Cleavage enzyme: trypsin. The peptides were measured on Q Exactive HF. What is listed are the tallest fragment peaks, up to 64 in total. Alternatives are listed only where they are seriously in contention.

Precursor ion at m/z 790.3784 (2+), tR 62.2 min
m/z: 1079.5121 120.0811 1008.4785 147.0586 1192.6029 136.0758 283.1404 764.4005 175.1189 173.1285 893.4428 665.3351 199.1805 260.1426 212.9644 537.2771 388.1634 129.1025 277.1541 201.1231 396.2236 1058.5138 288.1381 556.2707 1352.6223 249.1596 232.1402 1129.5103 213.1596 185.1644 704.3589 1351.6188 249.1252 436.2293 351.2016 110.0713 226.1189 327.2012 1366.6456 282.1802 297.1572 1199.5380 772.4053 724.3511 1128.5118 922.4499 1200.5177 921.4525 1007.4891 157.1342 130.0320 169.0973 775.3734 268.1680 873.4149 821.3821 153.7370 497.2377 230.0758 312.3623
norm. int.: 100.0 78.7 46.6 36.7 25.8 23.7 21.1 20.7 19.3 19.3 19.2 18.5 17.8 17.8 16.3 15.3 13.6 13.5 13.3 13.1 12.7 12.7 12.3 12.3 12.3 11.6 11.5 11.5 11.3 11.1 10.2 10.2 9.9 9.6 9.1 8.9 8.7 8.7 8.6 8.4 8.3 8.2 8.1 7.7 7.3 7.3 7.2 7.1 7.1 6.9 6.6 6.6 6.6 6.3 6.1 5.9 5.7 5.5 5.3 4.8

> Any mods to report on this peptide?
Yes - propionamide on C4.

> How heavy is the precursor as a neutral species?
From (m/z − 1.00728) × 2 we get 1578.742 Da.

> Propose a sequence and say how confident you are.
1. GGVC(pam)IADEVQTGFGR [99%]

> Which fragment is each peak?
175.12 [y1+ +R], 232.14 [y2+ +G], 436.23 [y4+ +GF], 537.28 [y5+ +T], 665.34 [y6+ +Q], 764.40 [y7+ +V], 893.44 [y8+ +E], 1008.48 [y9+ +D], 1079.51 [y10+ +A], 1192.60 [y11+ +I], 1366.65 [y12+ +C(pam)], 388.16 [b4+], 724.35 [y13-H2O++], 260.14 [int. C(pam)I-CO], 288.14 [int. C(pam)I], 120.08 [Imm-F]

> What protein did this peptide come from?
Alanine--glyoxylate aminotransferase 2, mitochondrial (AGXT2, Q17QF0), residues 314 to 328.

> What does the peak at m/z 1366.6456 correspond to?
m/z 1366.6456 is identified as y12+, representing the last 12 residues (CIADEVQTGFGR), charge 1+.